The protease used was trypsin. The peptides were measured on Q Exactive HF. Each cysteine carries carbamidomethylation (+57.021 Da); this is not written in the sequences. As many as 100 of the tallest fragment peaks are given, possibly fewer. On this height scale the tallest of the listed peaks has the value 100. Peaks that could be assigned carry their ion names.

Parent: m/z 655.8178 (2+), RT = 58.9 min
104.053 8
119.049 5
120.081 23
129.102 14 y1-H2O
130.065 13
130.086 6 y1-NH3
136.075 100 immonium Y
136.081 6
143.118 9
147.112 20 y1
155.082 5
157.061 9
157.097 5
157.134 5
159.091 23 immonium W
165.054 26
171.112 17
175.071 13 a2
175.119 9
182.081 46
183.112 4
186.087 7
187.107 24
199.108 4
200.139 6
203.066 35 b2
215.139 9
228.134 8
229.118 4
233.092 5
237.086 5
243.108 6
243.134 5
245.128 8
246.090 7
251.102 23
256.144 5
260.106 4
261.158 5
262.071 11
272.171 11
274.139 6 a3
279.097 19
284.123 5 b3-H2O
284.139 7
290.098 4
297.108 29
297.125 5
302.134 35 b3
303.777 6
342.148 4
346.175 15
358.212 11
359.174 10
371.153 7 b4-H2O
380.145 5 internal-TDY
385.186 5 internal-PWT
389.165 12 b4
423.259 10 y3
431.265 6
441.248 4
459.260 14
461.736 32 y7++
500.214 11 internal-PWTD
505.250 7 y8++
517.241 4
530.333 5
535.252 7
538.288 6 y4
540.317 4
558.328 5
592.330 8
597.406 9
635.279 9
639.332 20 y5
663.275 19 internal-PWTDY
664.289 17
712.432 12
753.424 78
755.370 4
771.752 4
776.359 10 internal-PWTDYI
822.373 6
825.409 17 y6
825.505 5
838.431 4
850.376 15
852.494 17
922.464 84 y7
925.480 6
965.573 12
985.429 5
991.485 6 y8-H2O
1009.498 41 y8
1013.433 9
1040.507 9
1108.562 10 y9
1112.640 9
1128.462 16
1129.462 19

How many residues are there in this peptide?
It contains 11 residues.

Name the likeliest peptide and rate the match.
1. SDVSPWTDYIK, 99%
Likely also present: TPFLVPSPVPTR (2+), giving y1 at 175.12, b2 at 199.11, b3 at 346.18, b4 at 459.26, b5 at 558.33, y7 at 753.42, y8 at 852.49, y9 at 965.57, y10 at 1112.64